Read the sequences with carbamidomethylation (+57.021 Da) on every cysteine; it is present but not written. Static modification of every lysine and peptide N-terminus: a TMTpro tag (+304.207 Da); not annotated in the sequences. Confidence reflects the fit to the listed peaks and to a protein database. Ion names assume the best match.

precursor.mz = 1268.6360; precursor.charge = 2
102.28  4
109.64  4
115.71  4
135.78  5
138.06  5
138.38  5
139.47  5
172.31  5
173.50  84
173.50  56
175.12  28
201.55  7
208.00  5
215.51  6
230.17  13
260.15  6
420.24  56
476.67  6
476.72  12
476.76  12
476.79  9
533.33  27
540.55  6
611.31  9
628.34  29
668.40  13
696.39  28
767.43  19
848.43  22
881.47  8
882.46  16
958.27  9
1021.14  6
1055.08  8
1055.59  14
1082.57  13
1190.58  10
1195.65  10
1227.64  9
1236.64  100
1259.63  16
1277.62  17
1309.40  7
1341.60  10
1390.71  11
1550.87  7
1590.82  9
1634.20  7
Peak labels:
1236.64 parent-CH4SO++
420.24 b1
628.34 y6
696.39 b3
175.12 y1
533.33 b2
767.43 b4
1277.62 y13-CH4SO
1259.63 parent-H2O++
882.46 b5
668.40 a3
1082.57 b7
1390.71 y14-CH4SO
1195.65 b8
1190.58 y12-CH4SO
611.31 y6-NH3
1590.82 y16-CH4SO
Rank 1: DLYAN[+0.9840]TVLSGGTTM[+15.9949]YPGIADR (confidence 45%); DLYAN[+0.9840]TVLSGGTTM[+15.9949]YPGLADR (confidence 45%)
The I/L forms fit the peaks equally well.
Precursor neutral mass: 2535.257 Da

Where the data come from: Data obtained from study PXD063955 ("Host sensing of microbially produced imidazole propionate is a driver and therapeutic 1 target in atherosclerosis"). Organism(s): Mus musculus. Digestion was done with trypsin. MS instrument: Orbitrap Fusion | fragmentation: HCD.